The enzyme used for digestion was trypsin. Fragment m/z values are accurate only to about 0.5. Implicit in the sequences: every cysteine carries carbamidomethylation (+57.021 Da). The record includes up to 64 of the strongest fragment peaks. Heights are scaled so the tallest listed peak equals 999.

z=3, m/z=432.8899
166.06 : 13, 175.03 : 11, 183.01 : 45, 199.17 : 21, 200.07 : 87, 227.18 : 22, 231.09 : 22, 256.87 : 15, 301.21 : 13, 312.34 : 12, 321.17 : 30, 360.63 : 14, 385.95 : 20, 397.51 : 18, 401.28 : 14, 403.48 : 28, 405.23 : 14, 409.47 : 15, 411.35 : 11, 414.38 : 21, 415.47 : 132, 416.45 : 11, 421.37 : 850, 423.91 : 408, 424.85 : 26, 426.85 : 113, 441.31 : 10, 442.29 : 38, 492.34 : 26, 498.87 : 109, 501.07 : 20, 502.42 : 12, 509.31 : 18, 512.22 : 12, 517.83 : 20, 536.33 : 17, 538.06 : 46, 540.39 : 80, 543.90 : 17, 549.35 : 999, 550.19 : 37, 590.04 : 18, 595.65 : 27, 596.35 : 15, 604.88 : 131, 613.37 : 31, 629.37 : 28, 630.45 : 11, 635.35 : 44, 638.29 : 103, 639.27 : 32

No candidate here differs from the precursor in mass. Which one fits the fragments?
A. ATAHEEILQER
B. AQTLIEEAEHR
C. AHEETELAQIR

It is B, AQTLIEEAEHR. Looking at matched b and y ions, we get 3 for A, 14 for B and 6 for C.

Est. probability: 0.99
Annotated peaks: y5++ at 321.17; y7++ at 442.29; y8++ at 498.87; y9++ at 549.35; y10++ at 613.37; b2+ at 200.07; b4+ at 414.38; y9-H2O++ at 540.39; b2-NH3+ at 183.01; b6-H2O+ at 638.29; precursor-H2O+++ at 426.85; b6-H2O+ iso1 at 639.27